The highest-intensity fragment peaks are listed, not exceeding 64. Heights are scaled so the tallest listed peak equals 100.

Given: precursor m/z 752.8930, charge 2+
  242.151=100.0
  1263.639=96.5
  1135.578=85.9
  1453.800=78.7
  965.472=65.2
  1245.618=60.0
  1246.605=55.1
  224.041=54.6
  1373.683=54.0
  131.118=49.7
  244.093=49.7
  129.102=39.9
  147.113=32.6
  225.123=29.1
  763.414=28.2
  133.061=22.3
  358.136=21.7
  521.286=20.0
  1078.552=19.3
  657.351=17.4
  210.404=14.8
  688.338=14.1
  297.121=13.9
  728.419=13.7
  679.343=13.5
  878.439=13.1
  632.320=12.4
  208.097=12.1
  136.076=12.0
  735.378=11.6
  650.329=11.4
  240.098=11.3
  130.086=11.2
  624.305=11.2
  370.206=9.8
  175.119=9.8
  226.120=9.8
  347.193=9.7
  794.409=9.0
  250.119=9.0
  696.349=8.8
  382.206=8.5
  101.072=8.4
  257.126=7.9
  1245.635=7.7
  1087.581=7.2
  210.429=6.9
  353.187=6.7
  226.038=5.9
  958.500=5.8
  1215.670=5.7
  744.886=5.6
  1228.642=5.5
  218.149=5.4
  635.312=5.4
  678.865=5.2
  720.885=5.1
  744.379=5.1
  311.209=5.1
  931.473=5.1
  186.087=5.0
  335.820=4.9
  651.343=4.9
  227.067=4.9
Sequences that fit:
- IQQGLSDLEMSRK	confident
PTMs: none | Monoisotopic mass: 1503.7715 Da | Precursor mass error: -0.1 ppm | Backbone bonds with an ion: 10 of 12 | Source protein: 5'-3' exonuclease (ypcP, P54161) | Neutral mass: 1503.771 Da
Assigned peaks: 147.113 y(1) | 521.286 y(4) | 650.329 y(5) | 763.414 y(6) | 382.206 y(6)^2+ | 878.439 y(7) | 965.472 y(8) | 1078.552 y(9) | 1135.578 y(10) | 1263.639 y(11) | 632.320 y(11)^2+ | 696.349 y(12)^2+ | 242.151 b(2) | 370.206 b(3) | 129.102 y(1)-H2O | 130.086 y(1)-NH3 | 1245.618 y(11)-H2O | 1246.605 y(11)-NH3 | 1373.683 y(12)-H2O | 225.123 b(2)-NH3 | 353.187 b(3)-NH3 | 744.379 precursor-NH3^2+ | 186.087 internal QG | 257.126 internal QQ | 101.072 Q immonium | 744.886 precursor-NH3^2+ isotope

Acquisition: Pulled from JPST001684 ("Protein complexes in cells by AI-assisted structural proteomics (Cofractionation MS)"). Organism(s): Bacillus subtilis subsp. subtilis str. 168. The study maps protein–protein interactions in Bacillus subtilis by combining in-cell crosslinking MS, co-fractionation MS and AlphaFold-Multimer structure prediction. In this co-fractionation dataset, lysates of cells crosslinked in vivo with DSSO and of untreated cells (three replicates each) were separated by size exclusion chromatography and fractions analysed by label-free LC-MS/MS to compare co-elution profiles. The protease here was trypsin. Instrument | Q Exactive.